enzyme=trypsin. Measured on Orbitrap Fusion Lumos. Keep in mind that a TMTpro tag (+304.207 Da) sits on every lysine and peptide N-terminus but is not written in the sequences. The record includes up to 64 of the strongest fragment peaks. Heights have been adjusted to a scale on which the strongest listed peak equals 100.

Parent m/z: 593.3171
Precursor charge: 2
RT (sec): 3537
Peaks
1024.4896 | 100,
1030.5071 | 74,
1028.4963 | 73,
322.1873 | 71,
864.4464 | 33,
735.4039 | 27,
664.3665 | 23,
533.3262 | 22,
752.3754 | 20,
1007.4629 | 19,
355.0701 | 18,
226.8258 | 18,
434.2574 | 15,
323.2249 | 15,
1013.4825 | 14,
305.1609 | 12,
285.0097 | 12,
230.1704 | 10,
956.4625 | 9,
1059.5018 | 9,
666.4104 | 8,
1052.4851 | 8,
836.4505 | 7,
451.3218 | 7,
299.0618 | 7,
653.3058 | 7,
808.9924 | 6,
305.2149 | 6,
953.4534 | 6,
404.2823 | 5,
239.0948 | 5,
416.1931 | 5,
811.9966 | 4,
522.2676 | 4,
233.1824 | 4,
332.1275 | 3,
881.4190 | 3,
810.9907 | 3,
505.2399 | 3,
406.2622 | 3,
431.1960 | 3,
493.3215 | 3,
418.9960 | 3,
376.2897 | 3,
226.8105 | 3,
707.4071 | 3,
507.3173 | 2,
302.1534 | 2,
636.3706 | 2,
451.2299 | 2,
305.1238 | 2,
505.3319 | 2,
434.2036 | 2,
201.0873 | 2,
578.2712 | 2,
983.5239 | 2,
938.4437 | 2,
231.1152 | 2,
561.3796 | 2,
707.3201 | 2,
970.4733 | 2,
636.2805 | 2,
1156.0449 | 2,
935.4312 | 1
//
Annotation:
322.1873 y2 +FR
451.2299 y3 +E
522.2676 y4 +A
653.3058 y5 +M
752.3754 y6 +V
434.2574 b1 +E
533.3262 b2 +V
664.3665 b3 +M
735.4039 b4 +A
864.4464 b5 +E
305.1609 y2-NH3
434.2036 y3-NH3
505.2399 y4-NH3
636.2805 y5-NH3
406.2622 a1
505.3319 a2
636.3706 a3
707.4071 a4
836.4505 a5
302.1534 internal VMA
332.1275 internal MAE
431.1960 internal VMAE
305.2149 tag ion
Proposed sequence: EVMAEFR (very high)
Modifications: only the fixed ones | Formula: C46[13C]7H85N11[15N]2O15S | Monoisotopic mass: 1184.6184 Da | Precursor mass error: +1.0 ppm | Residues the ladder does not order: F6-R7